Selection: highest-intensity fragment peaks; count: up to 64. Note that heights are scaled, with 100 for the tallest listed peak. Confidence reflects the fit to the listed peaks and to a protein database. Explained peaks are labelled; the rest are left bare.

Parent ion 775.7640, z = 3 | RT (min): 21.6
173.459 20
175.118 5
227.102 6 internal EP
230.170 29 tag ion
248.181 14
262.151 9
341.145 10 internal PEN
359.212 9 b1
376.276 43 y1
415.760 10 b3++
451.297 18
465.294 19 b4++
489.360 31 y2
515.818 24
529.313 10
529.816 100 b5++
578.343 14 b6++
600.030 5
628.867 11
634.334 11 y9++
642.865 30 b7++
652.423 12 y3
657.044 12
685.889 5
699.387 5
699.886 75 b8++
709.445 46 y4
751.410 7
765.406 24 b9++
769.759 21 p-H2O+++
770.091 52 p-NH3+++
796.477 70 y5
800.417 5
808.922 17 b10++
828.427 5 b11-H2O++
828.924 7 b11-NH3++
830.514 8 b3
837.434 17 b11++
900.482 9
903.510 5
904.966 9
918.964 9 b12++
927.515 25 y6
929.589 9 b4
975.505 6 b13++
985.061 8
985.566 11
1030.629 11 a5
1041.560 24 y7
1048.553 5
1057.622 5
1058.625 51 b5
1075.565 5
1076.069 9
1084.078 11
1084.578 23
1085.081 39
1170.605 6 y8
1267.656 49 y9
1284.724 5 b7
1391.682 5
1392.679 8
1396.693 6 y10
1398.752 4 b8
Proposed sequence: (+229.16)-EK(+229.16)NVEPENMSGYIK(+229.16) [0.99]
Modified residues: a TMT 6/10/11-plex tag on the N-terminus, a TMT 6/10/11-plex tag on K2 and a TMT 6/10/11-plex tag on K14
Chemical formula: C94[13C]12H172N21[15N]3O31S
Error: +2.0 ppm
Taxon: Homo sapiens
Residues whose order the peaks leave open: K2-N3

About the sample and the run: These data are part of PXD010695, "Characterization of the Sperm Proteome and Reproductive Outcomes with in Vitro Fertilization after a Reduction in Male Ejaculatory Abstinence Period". Taxon: Homo sapiens. Conditions of this sample: material: sperm from semen; clinical group: normal. Enzyme: trypsin. The spectra come from Orbitrap Fusion, and fragmentation was by HCD.